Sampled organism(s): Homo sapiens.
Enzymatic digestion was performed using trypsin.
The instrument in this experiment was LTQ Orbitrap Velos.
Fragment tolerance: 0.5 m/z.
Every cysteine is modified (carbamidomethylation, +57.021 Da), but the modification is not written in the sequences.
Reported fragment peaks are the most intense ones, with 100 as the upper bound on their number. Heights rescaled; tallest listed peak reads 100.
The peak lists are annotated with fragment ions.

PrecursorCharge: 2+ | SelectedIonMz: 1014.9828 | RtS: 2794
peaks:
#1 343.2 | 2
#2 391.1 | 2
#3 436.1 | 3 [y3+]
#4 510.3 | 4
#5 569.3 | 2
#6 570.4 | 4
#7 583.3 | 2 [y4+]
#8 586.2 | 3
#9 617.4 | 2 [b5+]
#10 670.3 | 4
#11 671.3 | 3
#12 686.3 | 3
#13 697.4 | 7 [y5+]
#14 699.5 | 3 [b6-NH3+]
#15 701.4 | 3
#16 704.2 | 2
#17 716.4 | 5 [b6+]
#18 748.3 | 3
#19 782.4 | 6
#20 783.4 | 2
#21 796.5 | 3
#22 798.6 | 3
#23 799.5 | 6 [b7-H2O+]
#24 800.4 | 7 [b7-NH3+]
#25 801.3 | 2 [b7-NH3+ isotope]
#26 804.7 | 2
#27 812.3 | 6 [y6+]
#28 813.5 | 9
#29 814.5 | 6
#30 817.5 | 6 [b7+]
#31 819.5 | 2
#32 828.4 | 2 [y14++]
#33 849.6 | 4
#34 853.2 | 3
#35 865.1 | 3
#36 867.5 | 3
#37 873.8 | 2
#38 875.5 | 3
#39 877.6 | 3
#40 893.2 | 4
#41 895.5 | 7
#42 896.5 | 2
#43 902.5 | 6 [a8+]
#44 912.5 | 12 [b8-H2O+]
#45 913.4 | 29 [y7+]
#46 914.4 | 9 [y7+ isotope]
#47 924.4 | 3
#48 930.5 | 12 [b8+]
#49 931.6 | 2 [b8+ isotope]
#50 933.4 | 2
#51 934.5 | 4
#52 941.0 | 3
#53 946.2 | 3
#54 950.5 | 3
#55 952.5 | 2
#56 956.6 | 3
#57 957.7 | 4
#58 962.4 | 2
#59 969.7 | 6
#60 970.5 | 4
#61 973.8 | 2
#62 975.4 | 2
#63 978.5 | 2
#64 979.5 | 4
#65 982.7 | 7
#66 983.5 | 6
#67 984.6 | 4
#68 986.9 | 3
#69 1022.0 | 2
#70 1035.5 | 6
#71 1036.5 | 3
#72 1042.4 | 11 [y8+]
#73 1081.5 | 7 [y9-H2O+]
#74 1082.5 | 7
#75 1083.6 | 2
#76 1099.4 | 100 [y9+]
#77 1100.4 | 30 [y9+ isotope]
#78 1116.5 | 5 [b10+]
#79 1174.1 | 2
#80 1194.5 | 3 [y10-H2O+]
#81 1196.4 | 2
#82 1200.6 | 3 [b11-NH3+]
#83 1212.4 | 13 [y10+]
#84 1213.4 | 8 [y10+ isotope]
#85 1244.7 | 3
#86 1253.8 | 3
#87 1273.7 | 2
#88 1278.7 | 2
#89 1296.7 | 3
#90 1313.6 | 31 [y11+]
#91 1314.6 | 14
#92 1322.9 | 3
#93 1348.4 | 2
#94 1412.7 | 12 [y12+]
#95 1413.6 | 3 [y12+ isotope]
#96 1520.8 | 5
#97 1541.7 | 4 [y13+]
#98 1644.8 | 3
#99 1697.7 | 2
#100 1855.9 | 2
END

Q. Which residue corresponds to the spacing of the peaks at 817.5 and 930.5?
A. The match is leucine or isoleucine (L/I): gap 113.0, residue mass 113.1.

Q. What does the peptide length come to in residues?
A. It has 17 residues.

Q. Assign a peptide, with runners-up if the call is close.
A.
  ILFNEVTIGETDNM[+15.9949]FNR, probability 90%

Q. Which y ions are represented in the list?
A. y3, y4, y5, y6, y7, y8, y9, y10, y11, y12, y13 and y14.

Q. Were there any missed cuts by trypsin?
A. Zero.

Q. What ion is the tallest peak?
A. That's y9+ at m/z 1099.4, in other words the last 9 residues (GETDNMFNR), charge 1+.

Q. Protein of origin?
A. Beta-mannosidase (MANBA, O00462), residues 109 to 125.